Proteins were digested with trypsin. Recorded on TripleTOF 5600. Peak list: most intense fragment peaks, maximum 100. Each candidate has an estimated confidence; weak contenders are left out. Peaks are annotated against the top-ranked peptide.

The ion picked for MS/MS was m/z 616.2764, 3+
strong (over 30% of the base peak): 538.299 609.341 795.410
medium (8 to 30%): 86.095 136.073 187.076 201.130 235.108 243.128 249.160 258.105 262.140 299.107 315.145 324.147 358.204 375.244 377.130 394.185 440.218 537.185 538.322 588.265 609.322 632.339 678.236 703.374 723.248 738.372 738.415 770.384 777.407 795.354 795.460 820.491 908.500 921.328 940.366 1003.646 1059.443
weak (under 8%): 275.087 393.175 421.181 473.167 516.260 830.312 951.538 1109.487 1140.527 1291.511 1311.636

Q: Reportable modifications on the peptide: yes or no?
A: Reportable modification: yes; carbamidomethylation on C4.

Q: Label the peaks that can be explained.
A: 375.244 = y3 +LSR | 538.299 = y4 +Y | 609.341 = y5 +A | 738.372 = y6 +E | 795.410 = y7 +G | 908.500 = y8 +L | 537.185 = b4 | 723.248 = b5 +W | 358.204 = y3-NH3 | 777.407 = y7-H2O | 921.328 = b7-H2O | 1291.511 = b11-H2O | 235.108 = a2 | 86.095 = imm L/I | 136.073 = imm Y

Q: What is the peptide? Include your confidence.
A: DFNC[+57.0215]WESLGEAYLSR 99%

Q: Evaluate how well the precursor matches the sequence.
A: The error is +4.4 ppm relative to the theoretical m/z of 616.2737.

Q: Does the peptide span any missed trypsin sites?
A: No.